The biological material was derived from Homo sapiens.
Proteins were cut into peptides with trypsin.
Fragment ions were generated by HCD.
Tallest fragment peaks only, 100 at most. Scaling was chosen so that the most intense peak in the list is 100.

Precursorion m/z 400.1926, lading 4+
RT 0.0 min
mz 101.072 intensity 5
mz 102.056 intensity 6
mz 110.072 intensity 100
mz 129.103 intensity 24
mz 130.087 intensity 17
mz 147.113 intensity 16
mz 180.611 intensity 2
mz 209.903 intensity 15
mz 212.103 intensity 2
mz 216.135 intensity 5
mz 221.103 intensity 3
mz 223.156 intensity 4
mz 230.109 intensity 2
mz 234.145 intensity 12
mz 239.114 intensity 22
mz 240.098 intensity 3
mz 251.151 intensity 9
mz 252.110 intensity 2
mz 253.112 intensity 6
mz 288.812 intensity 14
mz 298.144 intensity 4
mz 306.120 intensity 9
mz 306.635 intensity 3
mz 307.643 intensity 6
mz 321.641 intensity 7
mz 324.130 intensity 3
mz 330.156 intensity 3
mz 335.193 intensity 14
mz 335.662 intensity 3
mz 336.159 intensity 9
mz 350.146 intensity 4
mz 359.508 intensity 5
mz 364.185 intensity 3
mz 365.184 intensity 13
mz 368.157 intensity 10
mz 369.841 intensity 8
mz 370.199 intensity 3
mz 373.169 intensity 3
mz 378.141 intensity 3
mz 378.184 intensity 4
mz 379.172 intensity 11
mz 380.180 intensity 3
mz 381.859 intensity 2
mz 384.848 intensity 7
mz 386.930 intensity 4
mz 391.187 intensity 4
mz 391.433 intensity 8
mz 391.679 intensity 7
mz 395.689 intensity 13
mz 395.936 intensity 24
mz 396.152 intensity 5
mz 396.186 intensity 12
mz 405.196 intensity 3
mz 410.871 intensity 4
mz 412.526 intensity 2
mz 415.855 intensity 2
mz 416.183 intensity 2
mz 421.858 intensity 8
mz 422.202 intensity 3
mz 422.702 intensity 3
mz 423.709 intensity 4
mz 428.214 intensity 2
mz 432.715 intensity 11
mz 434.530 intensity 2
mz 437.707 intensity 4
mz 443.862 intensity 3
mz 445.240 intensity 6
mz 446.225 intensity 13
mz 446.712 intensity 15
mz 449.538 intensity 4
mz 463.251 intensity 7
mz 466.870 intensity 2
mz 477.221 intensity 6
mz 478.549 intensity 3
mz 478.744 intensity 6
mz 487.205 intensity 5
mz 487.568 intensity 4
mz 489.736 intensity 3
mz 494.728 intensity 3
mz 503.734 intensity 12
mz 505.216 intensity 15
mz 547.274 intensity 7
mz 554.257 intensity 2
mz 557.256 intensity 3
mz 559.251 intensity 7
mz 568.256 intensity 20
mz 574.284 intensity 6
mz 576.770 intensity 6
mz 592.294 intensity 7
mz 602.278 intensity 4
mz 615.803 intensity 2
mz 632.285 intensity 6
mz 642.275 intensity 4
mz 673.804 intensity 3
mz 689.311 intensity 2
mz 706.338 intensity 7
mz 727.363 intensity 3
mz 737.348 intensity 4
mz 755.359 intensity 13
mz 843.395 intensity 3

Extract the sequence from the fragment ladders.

With a charge of 4+, the precursor at m/z 400.1926 amounts to 1596.741 Da as a neutral molecule.

Stepping through the y ions from the C-terminus, beginning from water plus a proton (19.018):
y1 147.113: +128.095 = K
y2 234.145: +87.032 = S
y3 335.193: +101.048 = T
y4 463.251: +128.058 = Q
y5 592.294: +129.043 = E
y6 706.338: +114.044 = N
y7 843.395: +137.057 = H
The last y ion falls 754.35 short of MH+, which corresponds to a stretch that the mass alone does not identify

b fragments, read from the N-terminus, starting with one proton (1.007):
b2 239.114: +238.107 = maybe H + T; order not shown
b3 368.157: +129.043 = E
b4 505.216: +137.059 = H
b5 642.275: +137.059 = H
b6 755.359: +113.084 = L/I

That gives {238.107}EHHLHNEQTSK; these steps do not settle the rest. Read L as L or I.

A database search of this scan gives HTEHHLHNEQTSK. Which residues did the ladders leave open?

Gap 238.107 -> HT (238.107)
Calculated mass 1596.739 Da; observed 1596.741 Da.

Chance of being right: 99%
Explained peaks:
| m/z | ion |
|---|---|
| 110.072 | imm H |
| 129.103 | y1-H2O |
| 395.936 | precursor-NH3^4 |
| 239.114 | b2 |
| 568.256 | b9^2 |
| 130.087 | y1-NH3 |
| 147.113 | y1 |
| 505.216 | b4 |
| 446.712 | b7^2 |
| 335.193 | y3 |
| 395.689 | precursor-H2O^4 |
| 446.225 | y4-NH3 |
| 365.184 | y9^3 |
| 755.359 | b6 |
| 503.734 | b8^2 |
| 234.145 | y2 |
| 396.186 | precursor-NH3^4 isotope |
| 379.172 | b9^3 |
| 368.157 | b3 |
| 336.159 | b8^3 |
| 251.151 | int. HL |
| 421.858 | b10^3 |
| 321.641 | b5^2 |
| 463.251 | y4 |
| 547.274 | y9^2 |
| 706.338 | y6 |
| 559.251 | b9-H2O^2 |
| 592.294 | y5 |
| 574.284 | y5-H2O |
| 632.285 | b10^2 |
| 445.240 | y4-H2O |
| 253.112 | b4^2 |
| 102.056 | imm E |
| 477.221 | a4 |
| 478.744 | y8^2 |
| 101.072 | imm Q |
| 487.205 | b4-H2O |
| 216.135 | y2-H2O |
| 487.568 | y12^3 |
| 642.275 | b5 |
| 223.156 | int. HL-CO |
| 378.184 | b6^2 |
| 437.707 | b7-H2O^2 |
| 350.146 | b3-H2O |
| 298.144 | b7^3 |
| 737.348 | b6-H2O |
| 410.871 | y10^3 |
| 727.363 | a6 |
| 843.395 | y7 |
| 673.804 | b11-H2O^2 |
| 494.728 | b8-H2O^2 |
| 221.103 | b2-H2O |
| 422.202 | y7^2 |
| 252.110 | int. HN |
| 615.803 | y10^2 |
| 689.311 | y6-NH3 |